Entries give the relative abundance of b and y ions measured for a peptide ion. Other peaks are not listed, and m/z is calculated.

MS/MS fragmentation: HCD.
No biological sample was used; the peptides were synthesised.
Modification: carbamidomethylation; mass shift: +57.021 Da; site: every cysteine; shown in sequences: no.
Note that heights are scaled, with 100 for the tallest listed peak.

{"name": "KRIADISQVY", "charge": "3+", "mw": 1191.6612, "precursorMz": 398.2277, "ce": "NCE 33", "ms2": [[182.081,100,"y1"],[281.150,4,"y2"],[285.203,3,"b2"],[292.679,15,"b5++"],[349.221,16,"b6++"],[392.737,15,"b7++"],[398.287,1,"b3"],[456.767,13,"b8++"],[469.325,6,"b4"],[506.301,1,"b9++"],[584.352,53,"b5"],[697.436,20,"b6"],[784.468,15,"b7"],[912.526,28,"b8"]]}

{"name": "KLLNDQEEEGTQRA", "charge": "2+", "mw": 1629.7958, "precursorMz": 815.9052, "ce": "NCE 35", "ms2": [[242.186,41,"b2"],[246.156,17,"y2"],[355.270,58,"b3"],[374.215,21,"y3"],[469.313,9,"b4"],[475.262,13,"y4"],[524.239,1,"y9++"],[532.284,100,"y5"],[584.340,32,"b5"],[638.774,2,"y11++"],[661.326,58,"y6"],[712.399,5,"b6"],[751.858,3,"y13++"],[790.369,66,"y7"],[841.441,5,"b7"],[919.412,52,"y8"],[970.484,5,"b8"],[1047.470,68,"y9"],[1099.527,5,"b9"],[1156.548,1,"b10"],[1162.497,48,"y10"],[1257.596,1,"b11"],[1276.540,60,"y11"],[1389.624,22,"y12"],[1502.708,1,"y13"]]}

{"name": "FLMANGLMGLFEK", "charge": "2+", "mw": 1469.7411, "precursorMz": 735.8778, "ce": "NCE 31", "ms2": [[147.113,8,"y1"],[261.160,100,"b2"],[276.155,8,"y2"],[392.200,17,"b3"],[423.224,28,"y3"],[463.237,3,"b4"],[536.308,8,"y4"],[577.280,1,"b5"],[593.329,38,"y5"],[605.802,2,"y11++"],[634.302,2,"b6"],[724.370,39,"y6"],[837.454,12,"y7"],[894.475,39,"y8"],[935.448,1,"b9"],[1008.518,49,"y9"],[1079.555,58,"y10"],[1210.596,54,"y11"],[1323.680,3,"y12"],[1324.643,2,"b12"]]}

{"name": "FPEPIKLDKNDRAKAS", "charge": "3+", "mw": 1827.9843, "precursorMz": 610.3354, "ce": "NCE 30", "ms2": [[106.050,5,"y1"],[177.087,6,"y2"],[245.128,16,"b2"],[266.664,2,"y5++"],[374.171,13,"b3"],[445.246,12,"y8++"],[502.760,2,"y9++"],[532.320,3,"y5"],[534.808,2,"b9++"],[623.349,9,"y11++"],[679.891,5,"y12++"],[728.418,100,"y13++"],[761.390,5,"y7"],[792.939,25,"y14++"],[826.960,5,"b14++"],[841.465,32,"y15++"],[889.485,5,"y8"],[940.514,4,"b8"],[1004.512,4,"y9"],[1117.596,3,"y10"]]}

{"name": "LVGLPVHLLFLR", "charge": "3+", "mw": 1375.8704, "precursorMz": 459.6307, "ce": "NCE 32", "ms2": [[175.119,9,"y1"],[213.160,18,"b2"],[270.181,8,"b3"],[288.203,3,"y2"],[383.265,1,"b4"],[399.753,100,"y6++"],[435.271,13,"y3"],[449.287,11,"y7++"],[497.813,99,"y8++"],[545.345,1,"b10++"],[548.355,37,"y4"],[554.355,5,"y9++"],[582.866,12,"y10++"],[632.400,7,"y11++"],[661.440,46,"y5"],[716.445,1,"b7"],[798.498,51,"y6"],[829.529,1,"b8"],[897.567,13,"y7"],[994.620,30,"y8"],[1107.704,1,"y9"],[1164.725,1,"y10"]]}

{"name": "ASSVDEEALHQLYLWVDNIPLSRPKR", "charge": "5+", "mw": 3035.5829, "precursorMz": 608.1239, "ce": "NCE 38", "ms2": [[159.076,15,"b2"],[175.119,50,"y1"],[186.127,2,"y4+++"],[215.138,1,"y5+++"],[246.108,2,"b3"],[285.184,3,"y7+++"],[345.177,2,"b4"],[378.746,4,"y6++"],[400.267,16,"y3"],[427.272,90,"y7++"],[460.204,1,"b5"],[483.814,13,"y8++"],[520.238,1,"b10++"],[540.835,71,"y9++"],[556.368,1,"y4"],[584.267,7,"b11++"],[598.349,100,"y10++"],[640.810,2,"b12++"],[643.400,2,"y5"],[647.883,67,"y11++"],[718.289,1,"b7"],[740.923,29,"y12++"],[756.484,1,"y6"],[789.326,1,"b8"],[797.465,9,"y13++"],[853.537,17,"y7"],[878.996,5,"y14++"],[898.145,1,"y22+++"],[902.410,1,"b9"],[935.539,5,"y15++"],[999.568,4,"y16++"],[1039.469,3,"b10"],[1068.097,3,"y17++"],[1080.664,2,"y9"],[1167.528,6,"b11"],[1195.691,1,"y10"],[1280.612,7,"b12"],[1443.675,4,"b13"],[1556.759,2,"b14"]]}

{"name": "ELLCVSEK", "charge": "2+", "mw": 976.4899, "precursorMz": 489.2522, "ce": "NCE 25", "ms2": [[147.113,9,"y1"],[243.134,20,"b2"],[276.155,6,"y2"],[311.647,12,"y5++"],[356.218,2,"b3"],[363.187,49,"y3"],[368.189,48,"y6++"],[424.731,3,"y7++"],[462.256,49,"y4"],[516.249,1,"b4"],[615.317,1,"b5"],[622.286,100,"y5"],[735.371,72,"y6"],[848.455,2,"y7"]]}

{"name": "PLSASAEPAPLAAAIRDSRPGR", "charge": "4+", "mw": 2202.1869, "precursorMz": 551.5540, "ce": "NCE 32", "ms2": [[175.119,18,"y1"],[211.144,37,"b2"],[286.667,80,"y5++"],[298.176,15,"b3"],[329.193,4,"y3"],[369.213,7,"b4"],[456.245,4,"b5"],[460.600,35,"y13+++"],[484.279,2,"y14+++"],[516.630,50,"y15+++"],[549.810,3,"y10++"],[559.645,3,"y16+++"],[583.324,6,"y17+++"],[585.329,7,"y11++"],[612.334,21,"y18+++"],[636.013,4,"y19+++"],[656.325,19,"b7"],[665.024,10,"y20+++"],[687.353,4,"y6"],[690.397,54,"y13++"],[725.916,11,"y14++"],[774.442,100,"y15++"],[816.441,7,"b17++"],[824.415,4,"b9"],[838.963,16,"y16++"],[874.482,8,"y17++"],[917.998,6,"y18++"]]}

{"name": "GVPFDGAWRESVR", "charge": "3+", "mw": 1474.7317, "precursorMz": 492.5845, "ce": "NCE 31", "ms2": [[157.097,7,"b2"],[175.119,6,"y1"],[361.219,2,"y3"],[480.754,49,"y8++"],[490.262,1,"y4"],[538.268,59,"y9++"],[611.802,88,"y10++"],[651.317,1,"b12++"],[660.328,100,"y11++"]]}